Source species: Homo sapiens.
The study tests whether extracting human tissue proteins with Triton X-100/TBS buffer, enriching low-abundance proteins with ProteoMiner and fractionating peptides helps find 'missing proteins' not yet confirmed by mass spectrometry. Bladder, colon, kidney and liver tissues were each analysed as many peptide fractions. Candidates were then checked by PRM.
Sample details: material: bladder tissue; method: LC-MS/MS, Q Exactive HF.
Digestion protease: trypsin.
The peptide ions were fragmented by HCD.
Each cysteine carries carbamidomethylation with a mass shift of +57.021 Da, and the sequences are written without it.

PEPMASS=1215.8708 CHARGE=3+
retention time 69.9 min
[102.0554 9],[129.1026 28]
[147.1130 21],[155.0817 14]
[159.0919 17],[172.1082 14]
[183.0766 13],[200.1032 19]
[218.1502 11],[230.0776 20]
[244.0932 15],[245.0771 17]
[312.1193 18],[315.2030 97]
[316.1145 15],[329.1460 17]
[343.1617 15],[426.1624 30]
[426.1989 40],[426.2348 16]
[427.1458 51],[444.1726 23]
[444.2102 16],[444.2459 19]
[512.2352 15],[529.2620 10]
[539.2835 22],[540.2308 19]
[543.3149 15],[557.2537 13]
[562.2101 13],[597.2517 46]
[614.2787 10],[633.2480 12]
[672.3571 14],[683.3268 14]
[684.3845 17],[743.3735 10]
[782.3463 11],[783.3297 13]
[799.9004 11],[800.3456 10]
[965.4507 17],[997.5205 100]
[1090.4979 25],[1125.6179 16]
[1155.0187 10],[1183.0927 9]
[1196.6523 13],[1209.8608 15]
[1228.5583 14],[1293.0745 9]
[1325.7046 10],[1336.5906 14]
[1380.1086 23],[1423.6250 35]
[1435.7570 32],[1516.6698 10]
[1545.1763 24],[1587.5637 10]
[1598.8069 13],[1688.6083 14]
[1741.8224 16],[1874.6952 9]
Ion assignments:
147.1130,y1
218.1502,y2
315.2030,y3
444.2459,y4
543.3149,y5
672.3571,y6
997.5205,y9
1125.6179,y10
1196.6523,y11
1325.7046,y12
1598.8069,y15
799.9004,y15²⁺
965.4507,y18²⁺
1090.4979,y20²⁺
1155.0187,y21²⁺
1228.5583,y22²⁺
1293.0745,y23²⁺
1336.5906,y24²⁺
1380.1086,y25²⁺
1423.6250,y26²⁺
1516.6698,y27²⁺
1545.1763,y28²⁺
200.1032,b2
329.1460,b3
444.1726,b4
557.2537,b5
614.2787,b6
129.1026,y1-H2O
426.2348,y4-H2O
183.0766,b2-NH3
312.1193,b3-NH3
426.1624,b4-H2O
427.1458,b4-NH3
540.2308,b5-NH3
597.2517,b6-NH3
782.3463,b7-H2O
783.3297,b7-NH3
172.1082,a2
529.2620,a5
1209.8608,prec-H2O³⁺
245.0771,int ED
316.1145,int AED
683.3268,int PEVEVE
102.0554,Imm-E
159.0919,Imm-W
Proposed peptide: QAEDLGWSSSEFESYSEDSGEEAKPEVEVEPAK (99%)
Precursor error: +2.8 ppm | Explained intensity: 76% | Bonds covered: 24 of 32 | Organism: Homo sapiens | Neutral mass: 3644.591 Da | Residues the ladder does not order: Q1-A2, S14-Y15, S16-D18, S19-E21, P25-V27